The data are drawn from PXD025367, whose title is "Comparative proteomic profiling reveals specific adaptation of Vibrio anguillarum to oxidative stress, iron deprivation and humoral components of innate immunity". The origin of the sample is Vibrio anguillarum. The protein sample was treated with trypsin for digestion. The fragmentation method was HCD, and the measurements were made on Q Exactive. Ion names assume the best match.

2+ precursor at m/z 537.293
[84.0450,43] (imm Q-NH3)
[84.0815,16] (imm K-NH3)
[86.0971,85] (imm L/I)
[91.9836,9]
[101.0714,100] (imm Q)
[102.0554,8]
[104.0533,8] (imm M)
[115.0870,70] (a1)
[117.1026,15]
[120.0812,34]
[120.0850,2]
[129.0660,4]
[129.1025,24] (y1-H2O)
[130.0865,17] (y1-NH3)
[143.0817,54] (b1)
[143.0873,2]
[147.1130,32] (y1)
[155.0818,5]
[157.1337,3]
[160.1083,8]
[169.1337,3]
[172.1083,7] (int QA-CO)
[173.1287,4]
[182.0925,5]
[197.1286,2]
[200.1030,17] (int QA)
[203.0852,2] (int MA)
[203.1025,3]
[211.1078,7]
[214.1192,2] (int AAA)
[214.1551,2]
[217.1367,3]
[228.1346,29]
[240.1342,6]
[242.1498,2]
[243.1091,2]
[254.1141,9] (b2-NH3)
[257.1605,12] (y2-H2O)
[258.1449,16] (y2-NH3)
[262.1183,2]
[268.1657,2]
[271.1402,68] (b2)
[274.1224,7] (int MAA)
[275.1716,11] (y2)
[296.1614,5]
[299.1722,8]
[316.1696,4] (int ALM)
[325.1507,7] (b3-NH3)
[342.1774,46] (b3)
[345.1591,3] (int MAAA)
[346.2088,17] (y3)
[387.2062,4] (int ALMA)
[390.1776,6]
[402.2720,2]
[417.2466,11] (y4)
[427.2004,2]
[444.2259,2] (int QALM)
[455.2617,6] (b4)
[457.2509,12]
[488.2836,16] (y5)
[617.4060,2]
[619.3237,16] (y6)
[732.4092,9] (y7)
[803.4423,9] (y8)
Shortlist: {"[+43.0058]-VQALMAAAQK": "fairly high"}
PTMs: carbamylation on the N-terminus; Calculated monoisotopic mass: 1072.5699 Da; Share of listed intensity explained: 79%; Bonds covered: 9 of 9; Protein: Chaperone protein DnaK (dnaK, A0A191W292); Protein positions: 587-596; Species: Vibrio anguillarum; Neutral mass: 1072.571 Da